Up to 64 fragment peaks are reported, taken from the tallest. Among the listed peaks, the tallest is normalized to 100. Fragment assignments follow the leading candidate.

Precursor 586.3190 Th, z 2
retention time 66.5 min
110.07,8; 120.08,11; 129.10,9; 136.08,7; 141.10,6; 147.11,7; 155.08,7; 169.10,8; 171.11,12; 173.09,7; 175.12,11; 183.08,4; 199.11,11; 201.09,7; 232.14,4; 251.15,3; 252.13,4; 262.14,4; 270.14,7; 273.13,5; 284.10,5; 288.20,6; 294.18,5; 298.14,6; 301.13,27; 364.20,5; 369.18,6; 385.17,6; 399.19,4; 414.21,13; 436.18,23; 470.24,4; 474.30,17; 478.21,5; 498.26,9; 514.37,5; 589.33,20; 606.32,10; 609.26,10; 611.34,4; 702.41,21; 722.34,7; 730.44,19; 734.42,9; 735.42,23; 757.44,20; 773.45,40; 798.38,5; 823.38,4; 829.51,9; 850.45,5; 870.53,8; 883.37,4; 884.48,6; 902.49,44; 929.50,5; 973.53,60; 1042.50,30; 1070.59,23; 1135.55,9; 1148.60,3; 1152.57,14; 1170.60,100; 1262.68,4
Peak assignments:
973.53  y9
902.49  y8
773.45  y7
1070.59  y10
702.41  y6
589.33  y5
474.30  y4
171.11  a2
199.11  b2
175.12  y1
270.14  b3
298.14  internal PAE
369.18  internal PAEA
884.48  y8-H2O
399.19  b4
252.13  b3-H2O
Sequence: TPAEAIDLVSR
Posterior probability: 99%
Close rivals: n/a
Modified residues: none | Elemental formula: C50H86N14O18 | Precursor error: -0.9 ppm | Matched intensity: 36% | Bond coverage: 8 of 10 | Stretches of unproven order: L8-S10

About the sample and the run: Conditions of this sample: organism: Cuerna striata; material: spermatostyles (pooled from several males); extract: SDS-PAGE gel slice, in-gel tryptic digest; fraction: gel slice 3. enzyme=trypsin. Mass spectrometer used: Orbitrap Fusion Lumos.